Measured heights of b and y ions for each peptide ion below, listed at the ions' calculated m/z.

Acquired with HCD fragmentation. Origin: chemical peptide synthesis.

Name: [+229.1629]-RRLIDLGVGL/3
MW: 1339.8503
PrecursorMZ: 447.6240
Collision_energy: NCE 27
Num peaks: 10
132.102 38 y1
189.123 66 y2
288.192 2 y3
384.774 1 b4^2
442.287 47 b5^2
458.297 3 y5
498.829 3 b6^2
527.340 87 b7^2
576.874 96 b8^2
605.385 100 b9^2

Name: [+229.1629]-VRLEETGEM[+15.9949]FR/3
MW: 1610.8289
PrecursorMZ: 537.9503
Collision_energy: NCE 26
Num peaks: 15
175.119 49 y1
243.174 18 b2^2
322.187 8 y2
328.147 6 y5^2
364.237 56 b4^2
428.758 55 b5^2
469.223 26 y3
479.282 23 b6^2
572.314 100 b8^2
645.832 87 b9^2
655.287 28 y5
719.366 46 b10^2
756.334 43 y6
885.377 28 y7
1127.504 8 y9

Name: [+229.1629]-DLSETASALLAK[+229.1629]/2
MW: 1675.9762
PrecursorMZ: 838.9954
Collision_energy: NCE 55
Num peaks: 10
345.197 100 b1
376.276 11 y1
447.313 6 y2
458.281 21 b2
545.313 20 b3
560.397 2 y3
674.356 19 b4
775.404 10 b5
846.441 6 b6
933.473 4 b7

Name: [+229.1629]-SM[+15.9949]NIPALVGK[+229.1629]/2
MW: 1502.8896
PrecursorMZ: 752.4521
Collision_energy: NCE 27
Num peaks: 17
317.202 9 b1
376.276 10 y1
433.297 38 y2
464.238 4 b2
532.366 18 y3
578.281 13 b3
645.450 9 y4
691.365 63 b4
716.487 5 y5
813.540 100 y6
859.455 4 b6
926.624 6 y7
972.539 5 b7
1040.667 4 y8
1071.607 10 b8
1128.628 2 b9
1187.702 2 y9

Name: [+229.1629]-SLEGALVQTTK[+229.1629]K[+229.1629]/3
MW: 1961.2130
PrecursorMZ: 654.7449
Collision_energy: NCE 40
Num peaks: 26
317.202 49 b1
367.270 8 y2^2
376.276 50 y1
417.794 12 y3^2
430.286 29 b2
468.318 12 y4^2
532.347 19 y5^2
559.329 44 b3
581.882 19 y6^2
616.350 46 b4
638.424 12 y7^2
673.942 5 y8^2
687.387 100 b5
702.453 15 y9^2
733.534 17 y2
766.974 11 y10^2
793.980 6 b11^2
800.472 76 b6
823.516 6 y11^2
834.581 21 y3
899.540 34 b7
935.629 31 y4
1027.599 14 b8
1063.688 35 y5
1162.756 22 y6
1275.840 5 y7

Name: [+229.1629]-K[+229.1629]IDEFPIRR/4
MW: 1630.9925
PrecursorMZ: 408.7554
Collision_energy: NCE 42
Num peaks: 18
175.119 58 y1
271.182 21 y4^2
294.218 12 b1^2
331.220 3 y2
344.716 18 y5^2
350.760 8 b2^2
408.273 100 b3^2
409.238 8 y6^2
444.304 4 y3
466.751 3 y7^2
472.794 22 b4^2
486.634 1 b8^3
523.293 2 y8^2
541.357 9 y4
546.329 4 b5^2
688.425 3 y5
815.539 2 b3
817.468 2 y6

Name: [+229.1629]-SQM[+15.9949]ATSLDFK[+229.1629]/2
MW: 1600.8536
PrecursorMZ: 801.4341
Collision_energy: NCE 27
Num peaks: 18
317.202 12 b1
376.276 16 y1
445.261 13 b2
523.344 100 y2
592.296 7 b3
638.371 13 y3
663.333 6 b4
751.455 7 y4
764.381 7 b5
838.487 17 y5
851.413 4 b6
939.535 12 y6
964.497 4 b7
1010.572 12 y7
1079.524 42 b8
1157.607 4 y8
1226.592 4 b9
1285.666 2 y9

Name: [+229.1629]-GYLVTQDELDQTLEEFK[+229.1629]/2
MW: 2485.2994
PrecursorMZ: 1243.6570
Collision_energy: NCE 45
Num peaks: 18
287.192 50 b1
376.276 25 y1
450.255 100 b2
523.344 19 y2
563.339 77 b3
652.387 11 y3
662.407 38 b4
763.455 11 b5
781.429 8 y4
891.514 4 b6
894.513 4 y5
995.561 3 y6
1006.541 17 b7
1123.620 2 y7
1135.583 6 b8
1248.667 2 b9
1363.694 4 b10
1491.753 1 b11

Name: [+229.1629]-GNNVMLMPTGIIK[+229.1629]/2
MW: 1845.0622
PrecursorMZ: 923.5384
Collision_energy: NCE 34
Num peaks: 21
287.192 6 b1
376.276 66 y1
401.235 10 b2
489.360 33 y2
515.278 31 b3
602.444 6 y3
614.346 45 b4
659.465 15 y4
745.386 50 b5
760.513 5 y5
857.566 100 y6
988.606 31 y7
989.511 71 b7
1101.690 16 y8
1187.611 3 b9
1232.731 18 y9
1244.633 6 b10
1331.799 3 y10
1357.717 7 b11
1445.842 1 y11
1470.801 5 b12

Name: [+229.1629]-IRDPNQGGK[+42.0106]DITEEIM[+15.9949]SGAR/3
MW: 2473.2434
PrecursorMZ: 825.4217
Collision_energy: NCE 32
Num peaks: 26
175.119 14 y1
250.181 4 b2^2
303.178 8 y3
307.695 60 b3^2
343.254 9 b1
390.210 11 y4
413.243 6 b5^2
477.272 9 b6^2
505.783 9 b7^2
534.293 3 b8^2
537.245 6 y5
614.382 25 b3
619.346 17 b9^2
650.329 8 y6
676.860 100 b10^2
733.402 19 b11^2
779.372 8 y7
783.925 12 b12^2
848.447 16 b13^2
908.414 8 y8
912.968 16 b14^2
969.510 5 b15^2
1009.462 13 y9
1067.579 5 b8
1122.546 8 y10
1237.573 4 y11

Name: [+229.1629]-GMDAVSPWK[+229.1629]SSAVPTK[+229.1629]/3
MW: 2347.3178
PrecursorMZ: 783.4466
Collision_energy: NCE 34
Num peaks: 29
287.192 8 b1
287.692 2 y3^2
376.276 33 y1
416.260 3 y6^2
418.232 7 b2
477.323 4 y2
533.259 47 b3
574.376 100 y3
604.296 18 b4
638.405 10 y8^2
673.445 13 y4
703.365 20 b5
715.897 25 b9^2
731.445 3 y9^2
744.482 6 y5
759.413 14 b10^2
779.971 33 y10^2
790.397 20 b6
802.929 19 b11^2
823.488 17 y11^2
831.514 8 y6
838.448 38 b12^2
873.022 3 y12^2
887.982 38 b13^2
908.540 21 y13^2
918.546 13 y7
966.054 2 y14^2
987.032 2 b15^2
1031.574 2 y15^2

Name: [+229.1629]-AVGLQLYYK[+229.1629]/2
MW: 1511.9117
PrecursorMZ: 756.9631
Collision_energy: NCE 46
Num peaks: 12
301.207 100 b1
376.276 29 y1
400.276 41 b2
457.297 78 b3
539.339 24 y2
570.381 42 b4
698.440 49 b5
702.402 15 y3
811.524 10 b6
815.486 6 y4
943.545 2 y5
974.587 2 b7

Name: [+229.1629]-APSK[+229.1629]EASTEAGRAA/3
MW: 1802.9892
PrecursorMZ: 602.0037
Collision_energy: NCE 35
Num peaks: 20
161.092 8 y2
301.207 52 b1
374.215 4 y4
421.779 6 b4^2
445.252 30 y5
486.300 23 b5^2
521.818 13 b6^2
565.335 13 b7^2
574.294 3 y6
615.858 14 b8^2
660.359 4 y11^2
675.342 6 y7
680.380 49 b9^2
703.875 5 y12^2
715.898 14 b10^2
744.409 18 b11^2
752.402 100 y13^2
762.374 9 y8
833.411 11 y9
962.454 4 y10